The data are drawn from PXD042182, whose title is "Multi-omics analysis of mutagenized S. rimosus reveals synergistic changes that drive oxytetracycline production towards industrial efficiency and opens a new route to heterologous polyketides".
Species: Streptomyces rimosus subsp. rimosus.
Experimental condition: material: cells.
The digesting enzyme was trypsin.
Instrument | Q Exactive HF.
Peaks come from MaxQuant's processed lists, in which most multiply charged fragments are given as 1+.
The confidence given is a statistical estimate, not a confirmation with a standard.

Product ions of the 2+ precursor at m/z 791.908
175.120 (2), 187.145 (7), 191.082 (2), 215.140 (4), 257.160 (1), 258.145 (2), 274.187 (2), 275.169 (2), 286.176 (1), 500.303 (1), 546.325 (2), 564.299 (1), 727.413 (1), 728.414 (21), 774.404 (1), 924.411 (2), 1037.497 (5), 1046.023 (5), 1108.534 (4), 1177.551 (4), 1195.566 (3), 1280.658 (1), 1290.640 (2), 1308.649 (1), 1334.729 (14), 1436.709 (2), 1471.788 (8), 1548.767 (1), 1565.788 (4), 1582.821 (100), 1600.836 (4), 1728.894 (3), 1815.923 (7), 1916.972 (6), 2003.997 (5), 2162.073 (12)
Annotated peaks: 257.16 is y2-H2O | 258.15 is y2-NH3 | 275.17 is y2 | 546.33 is y5 | 924.41 is b8 | 1037.50 is b9 | 1108.53 is b10 | 1177.55 is b11-H2O | 1195.57 is b11 | 1280.66 is a12 | 1290.64 is b12-H2O | 1308.65 is b12 | 1436.71 is b13 | 1582.82 is precursor
Putative peptide: HRDC(+57.02)AQVGIASIQK
Assignment confidence: fairly confident
Molecular formula: C65H111N23O21S
Monoisotopic mass: 1581.8046 Da
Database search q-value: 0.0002
Organism: Streptomyces rimosus
Measured neutral mass: 1581.801 Da
Stretches of unproven order: H1-G8